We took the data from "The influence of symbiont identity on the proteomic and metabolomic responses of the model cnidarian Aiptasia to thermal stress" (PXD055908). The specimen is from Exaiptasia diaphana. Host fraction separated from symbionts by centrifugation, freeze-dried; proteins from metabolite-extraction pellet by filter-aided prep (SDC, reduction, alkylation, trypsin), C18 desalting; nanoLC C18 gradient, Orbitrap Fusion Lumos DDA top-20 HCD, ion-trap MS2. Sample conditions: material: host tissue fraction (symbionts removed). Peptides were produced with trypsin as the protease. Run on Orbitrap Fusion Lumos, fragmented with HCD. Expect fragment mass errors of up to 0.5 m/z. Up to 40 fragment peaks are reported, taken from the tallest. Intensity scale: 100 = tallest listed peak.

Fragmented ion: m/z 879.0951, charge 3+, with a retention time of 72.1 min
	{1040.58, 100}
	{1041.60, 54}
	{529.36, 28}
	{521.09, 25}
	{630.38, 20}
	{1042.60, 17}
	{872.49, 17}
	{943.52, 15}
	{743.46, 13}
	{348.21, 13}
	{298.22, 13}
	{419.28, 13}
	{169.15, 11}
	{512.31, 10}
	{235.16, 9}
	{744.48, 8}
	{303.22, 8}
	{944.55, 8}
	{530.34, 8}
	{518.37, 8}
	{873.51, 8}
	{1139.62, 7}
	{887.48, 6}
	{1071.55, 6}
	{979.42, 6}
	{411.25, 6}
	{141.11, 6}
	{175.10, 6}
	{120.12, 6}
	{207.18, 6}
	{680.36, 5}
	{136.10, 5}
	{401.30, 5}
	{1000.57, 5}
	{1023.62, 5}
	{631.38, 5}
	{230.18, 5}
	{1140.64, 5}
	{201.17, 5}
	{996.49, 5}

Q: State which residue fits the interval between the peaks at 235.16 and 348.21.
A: The distance between the peaks is 113.05, which fits the residue mass of leucine or isoleucine (L/I), 113.08.

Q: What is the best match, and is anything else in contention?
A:
1) SFLAVC(cam)FEQDGLEVPAELTPEQR [99%]

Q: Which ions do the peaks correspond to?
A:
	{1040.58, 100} [y9+]
	{1041.60, 54} [y9+ 13C]
	{529.36, 28} [y4+]
	{521.09, 25} [y9++]
	{630.38, 20} [y5+]
	{1042.60, 17} [?]
	{872.49, 17} [y7+]
	{943.52, 15} [y8+]
	{743.46, 13} [y6+]
	{348.21, 13} [b3+]
	{298.22, 13} [?]
	{419.28, 13} [b4+]
	{169.15, 11} [?]
	{512.31, 10} [y4-NH3+]
	{235.16, 9} [b2+]
	{744.48, 8} [y6+ 13C]
	{303.22, 8} [y2+]
	{944.55, 8} [y8+ 13C]
	{530.34, 8} [y4+ 13C]
	{518.37, 8} [b5+]
	{873.51, 8} [?]
	{1139.62, 7} [y10+]
	{887.48, 6} [?]
	{1071.55, 6} [?]
	{979.42, 6} [y17++]
	{411.25, 6} [?]
	{141.11, 6} [?]
	{175.10, 6} [y1+]
	{120.12, 6} [imm. F]
	{207.18, 6} [a2+]
	{680.36, 5} [?]
	{136.10, 5} [?]
	{401.30, 5} [b4-H2O+]
	{1000.57, 5} [?]
	{1023.62, 5} [y9-NH3+]
	{631.38, 5} [y5+ 13C]
	{230.18, 5} [?]
	{1140.64, 5} [y10+ 13C]
	{201.17, 5} [?]
	{996.49, 5} [?]

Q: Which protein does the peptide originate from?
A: Bcl-2 Bcl-2 homology region 1-3 domain-containing protein (A0A913YRA0), residues 37 to 59.

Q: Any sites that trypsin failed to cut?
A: No, none.